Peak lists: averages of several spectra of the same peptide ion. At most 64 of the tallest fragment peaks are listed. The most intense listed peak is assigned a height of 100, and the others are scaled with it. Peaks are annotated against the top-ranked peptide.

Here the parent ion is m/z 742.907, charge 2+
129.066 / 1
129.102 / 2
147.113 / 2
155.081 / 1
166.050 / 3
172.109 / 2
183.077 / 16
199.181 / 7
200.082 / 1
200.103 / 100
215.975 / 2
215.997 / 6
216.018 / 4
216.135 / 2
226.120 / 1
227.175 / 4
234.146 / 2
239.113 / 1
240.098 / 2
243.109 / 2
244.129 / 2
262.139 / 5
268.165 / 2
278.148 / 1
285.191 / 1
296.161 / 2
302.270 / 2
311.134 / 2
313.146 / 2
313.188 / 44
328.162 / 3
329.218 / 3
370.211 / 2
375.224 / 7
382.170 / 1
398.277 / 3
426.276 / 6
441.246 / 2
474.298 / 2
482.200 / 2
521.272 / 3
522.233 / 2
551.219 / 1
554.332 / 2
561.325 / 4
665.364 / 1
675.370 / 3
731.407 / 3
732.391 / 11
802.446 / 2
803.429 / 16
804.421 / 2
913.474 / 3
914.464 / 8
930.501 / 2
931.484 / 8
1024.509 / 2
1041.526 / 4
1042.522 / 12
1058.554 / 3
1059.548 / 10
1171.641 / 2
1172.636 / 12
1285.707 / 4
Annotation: 147.113 y1, 262.139 y2, 375.224 y3, 474.298 y4, 561.325 y5, 675.370 y6, 732.391 y7, 803.429 y8, 931.484 y9, 1059.548 y10, 1172.636 y11, 1285.707 y12, 200.103 b2, 313.188 b3, 426.276 b4, 554.332 b5, 129.102 y1-H2O, 244.129 y2-H2O, 913.474 y9-H2O, 914.464 y9-NH3, 1041.526 y10-H2O, 1042.522 y10-NH3, 521.272 y10-H2O²⁺, 183.077 b2-NH3, 296.161 b3-NH3, 665.364 b6-NH3, 172.109 a2, 285.191 a3, 398.277 a4, 129.066 int(AG), 199.181 int(II-CO), 227.175 int(II), 243.109 int(AGN), 328.162 int(QQA), 370.211 int(IQQ), 441.246 int(IQQA), 804.421 y8 isotope
Candidate: AQIIQQAGNSVLS[+27.9949]K (confidence 98%)
Theoretical neutral mass: 1483.7995 Da; Matched intensity: 85%; Backbone bonds with an ion: 12 of 13

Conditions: Taxonomy: Escherichia coli. Acquired with HCD fragmentation.